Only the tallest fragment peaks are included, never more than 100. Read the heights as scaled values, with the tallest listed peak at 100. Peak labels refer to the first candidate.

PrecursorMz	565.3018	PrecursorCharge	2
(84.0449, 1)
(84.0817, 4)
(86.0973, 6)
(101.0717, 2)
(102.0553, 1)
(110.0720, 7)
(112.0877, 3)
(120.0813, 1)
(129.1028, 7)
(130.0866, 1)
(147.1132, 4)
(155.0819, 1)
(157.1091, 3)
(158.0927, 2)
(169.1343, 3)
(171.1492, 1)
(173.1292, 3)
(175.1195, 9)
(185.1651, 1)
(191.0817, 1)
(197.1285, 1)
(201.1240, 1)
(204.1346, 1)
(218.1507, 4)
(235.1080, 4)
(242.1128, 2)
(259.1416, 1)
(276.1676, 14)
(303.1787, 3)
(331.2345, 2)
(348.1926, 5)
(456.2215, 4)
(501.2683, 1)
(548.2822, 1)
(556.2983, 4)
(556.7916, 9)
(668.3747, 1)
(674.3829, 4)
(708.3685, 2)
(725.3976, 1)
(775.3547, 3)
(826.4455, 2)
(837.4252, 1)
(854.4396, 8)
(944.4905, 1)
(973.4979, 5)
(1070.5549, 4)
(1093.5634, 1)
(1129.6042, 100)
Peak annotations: imm E-H2O at 84.0449, imm L/I at 86.0973, imm E at 102.0553, imm R-NH3 at 112.0877, y1-H2O at 157.1091, y1-NH3 at 158.0927, y1 at 175.1195, y2-NH3 at 259.1416, y2 at 276.1676, b4 at 456.2215, p-H2O++ at 556.2983, p-NH3++ at 556.7916, b6 at 668.3747, y6 at 674.3829, b7-NH3 at 708.3685, b7 at 725.3976, a8 at 826.4455, b8 at 854.4396, y9 at 973.4979, p at 1129.6042
Sequence: RPSDVLGETR
Confidence in the match: near certain, 99%
Runners-up: none close
Elemental formula: C46H80N16O17 | Calculated mass: 1128.5887 Da | Error: +0.3 ppm | Explained intensity: 71% | Bonds covered: 6 of 9 | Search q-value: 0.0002 | From protein: Ribosomal protein uS12 methylthiotransferase RimO (rimO, A0ABY3YWY8) | Taxon: Streptomyces rimosus | Measured neutral mass: 1128.589 Da

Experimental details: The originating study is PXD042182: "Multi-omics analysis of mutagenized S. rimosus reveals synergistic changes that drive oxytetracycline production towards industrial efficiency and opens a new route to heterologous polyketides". Sample source (organism): Streptomyces rimosus subsp. rimosus. The sample: material: cells. The peptides result from digestion with trypsin. Mass spectrometer: Q Exactive HF. Fragment peaks have been charge-reduced to 1+ wherever their charge could be determined.